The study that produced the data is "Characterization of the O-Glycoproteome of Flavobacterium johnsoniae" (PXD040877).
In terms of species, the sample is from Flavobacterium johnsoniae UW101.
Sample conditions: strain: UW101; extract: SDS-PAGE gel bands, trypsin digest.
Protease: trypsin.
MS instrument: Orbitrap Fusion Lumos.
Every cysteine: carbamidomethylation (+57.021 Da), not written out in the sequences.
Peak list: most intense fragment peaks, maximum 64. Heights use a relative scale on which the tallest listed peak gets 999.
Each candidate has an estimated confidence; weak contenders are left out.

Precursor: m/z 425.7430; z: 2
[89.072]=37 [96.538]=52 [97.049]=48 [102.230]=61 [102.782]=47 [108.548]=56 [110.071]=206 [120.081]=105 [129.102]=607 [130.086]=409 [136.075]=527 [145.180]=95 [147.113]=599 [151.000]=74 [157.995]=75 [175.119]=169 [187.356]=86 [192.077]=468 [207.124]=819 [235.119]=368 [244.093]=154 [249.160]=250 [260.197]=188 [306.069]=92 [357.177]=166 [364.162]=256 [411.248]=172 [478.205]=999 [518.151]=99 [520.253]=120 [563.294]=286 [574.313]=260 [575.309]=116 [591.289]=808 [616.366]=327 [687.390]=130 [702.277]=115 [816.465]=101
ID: (+26)-AHENLLK - very likely, 90%
Matched intensity: 65%
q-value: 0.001
Neutral mass: 849.471 Da
Stretches of unproven order: A1-H2
Peak assignments: 110.071: imm H, 129.102: y1-H2O, 130.086: y1-NH3, 147.113: y1, 207.124: a2, 235.119: b2, 244.093: internal EN, 260.197: y2, 357.177: internal ENL, 364.162: b3, 478.205: b4, 563.294: a5, 591.289: b5, 616.366: y5